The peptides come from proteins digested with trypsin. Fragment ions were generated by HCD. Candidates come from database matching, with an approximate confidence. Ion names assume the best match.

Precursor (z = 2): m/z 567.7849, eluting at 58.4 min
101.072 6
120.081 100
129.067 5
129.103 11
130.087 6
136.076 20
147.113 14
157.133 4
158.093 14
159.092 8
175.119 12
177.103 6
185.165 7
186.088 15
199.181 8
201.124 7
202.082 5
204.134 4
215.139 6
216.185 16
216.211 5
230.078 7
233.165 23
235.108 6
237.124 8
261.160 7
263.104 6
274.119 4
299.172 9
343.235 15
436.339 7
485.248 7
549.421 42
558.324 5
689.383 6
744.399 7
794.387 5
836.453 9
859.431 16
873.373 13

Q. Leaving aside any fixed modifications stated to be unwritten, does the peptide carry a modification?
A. No, none.

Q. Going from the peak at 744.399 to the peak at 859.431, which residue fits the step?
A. Measured gap 115.032 versus residue mass 115.027: a match to aspartate (D).

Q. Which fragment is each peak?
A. 147.113 is y1 +K, 343.235 is y3 +PV, 558.324 is y5 +NT, 744.399 is y6 +W, 859.431 is y7 +D, 129.067 is b2 +AG, 129.103 is y1-H2O, 130.087 is y1-NH3, 101.072 is a2, 120.081 is immonium F, 159.092 is immonium W

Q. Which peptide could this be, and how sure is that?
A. AGFDWNTPVK
Estimated confidence: 99%
Also possible: none close

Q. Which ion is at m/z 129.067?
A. mz=129.067; ion=b2; description=the first 2 residues (AG), charge 1+